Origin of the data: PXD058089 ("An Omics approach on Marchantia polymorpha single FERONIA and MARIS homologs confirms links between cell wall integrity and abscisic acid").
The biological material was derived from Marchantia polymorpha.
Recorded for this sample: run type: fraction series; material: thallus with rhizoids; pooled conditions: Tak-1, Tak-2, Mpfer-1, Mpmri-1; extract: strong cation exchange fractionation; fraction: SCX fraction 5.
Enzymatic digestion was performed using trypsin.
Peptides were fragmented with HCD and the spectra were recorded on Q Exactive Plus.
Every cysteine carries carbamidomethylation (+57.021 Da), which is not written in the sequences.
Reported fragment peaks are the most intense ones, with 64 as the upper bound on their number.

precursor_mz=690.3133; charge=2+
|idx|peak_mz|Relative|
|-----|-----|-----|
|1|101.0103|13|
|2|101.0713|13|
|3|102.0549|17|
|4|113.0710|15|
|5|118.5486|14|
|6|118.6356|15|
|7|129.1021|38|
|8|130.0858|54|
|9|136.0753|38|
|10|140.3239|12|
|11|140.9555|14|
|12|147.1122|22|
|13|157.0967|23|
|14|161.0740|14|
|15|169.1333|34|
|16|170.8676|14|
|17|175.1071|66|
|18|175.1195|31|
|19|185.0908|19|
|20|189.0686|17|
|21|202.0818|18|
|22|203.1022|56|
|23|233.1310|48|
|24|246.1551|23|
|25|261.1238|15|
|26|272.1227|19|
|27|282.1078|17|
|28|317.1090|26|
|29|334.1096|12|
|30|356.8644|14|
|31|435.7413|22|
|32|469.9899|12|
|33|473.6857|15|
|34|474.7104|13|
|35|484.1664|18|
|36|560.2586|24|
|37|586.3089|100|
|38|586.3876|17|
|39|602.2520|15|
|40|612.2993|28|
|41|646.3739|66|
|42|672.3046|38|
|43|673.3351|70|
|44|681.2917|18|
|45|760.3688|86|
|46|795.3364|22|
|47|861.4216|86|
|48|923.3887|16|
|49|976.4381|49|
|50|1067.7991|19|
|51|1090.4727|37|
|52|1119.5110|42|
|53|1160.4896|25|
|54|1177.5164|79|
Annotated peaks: a_2 175.1071 | y_1 175.1195 | b_2-H2O 185.0908 | internal-SN 202.0818 | b_2 203.1022 | y_2 246.1551 | b_3-H2O 272.1227 | internal-SND 317.1090 | y_5 586.3089 | b_6-H2O 602.2520 | y_6 673.3351 | y_7 760.3688 | y_8 861.4216 | y_9 976.4381 | y_10 1090.4727 | y_11-NH3 1160.4896 | y_11 1177.5164
Peptide: TTSNDTSSPGWAR
ID confidence: confident, 99%
Modifications: none
Chemical formula: C56H86N18O23
Monoisotopic mass: 1378.6113 Da
Precursor neutral mass: 1378.612 Da
Order taken from the database: P9-W11